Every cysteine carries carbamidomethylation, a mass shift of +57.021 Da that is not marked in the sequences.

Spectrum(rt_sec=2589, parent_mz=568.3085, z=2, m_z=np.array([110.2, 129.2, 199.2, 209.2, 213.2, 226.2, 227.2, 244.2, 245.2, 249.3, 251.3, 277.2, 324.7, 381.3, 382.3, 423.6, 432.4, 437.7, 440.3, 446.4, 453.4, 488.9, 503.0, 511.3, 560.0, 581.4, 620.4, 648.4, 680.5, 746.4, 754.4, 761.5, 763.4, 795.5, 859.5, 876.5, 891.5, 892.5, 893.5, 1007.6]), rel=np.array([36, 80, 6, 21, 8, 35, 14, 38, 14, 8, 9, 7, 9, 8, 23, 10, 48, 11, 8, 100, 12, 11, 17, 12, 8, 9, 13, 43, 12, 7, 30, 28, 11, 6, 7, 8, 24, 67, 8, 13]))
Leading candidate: KDPDVQAHIL
Reliability: 99%
Lower-ranked matches: none close
Mods: none; Error: -0.8 ppm; Matched intensity: 53%; Bond coverage: 9 of 9; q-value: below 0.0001; Neutral mass: 1134.602 Da; Residues the ladder does not order: none
Identified fragments: 446.4 (b(8)++), 892.5 (y(8)), 244.2 (b(2)), 110.2 (H immonium), 226.2 (b(2)-H2O), 754.4 (b(7)), 891.5 (b(8)), 382.3 (y(3)), 503.0 (b(9)++), 245.2 (y(2)), 1007.6 (y(9)), 680.5 (y(6)), 453.4 (y(4)), 581.4 (y(5)), 893.5 (y(8) isotope), 795.5 (y(7))

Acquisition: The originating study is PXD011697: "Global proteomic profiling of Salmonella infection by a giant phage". The sample: organism: Salmonella enterica serovar Typhimurium; material: cells; medium: M9CA medium with glucose. The digest was prepared with trypsin. The instrument used was Orbitrap Fusion Lumos. Fragment masses are of low resolution, good to about 0.5 m/z.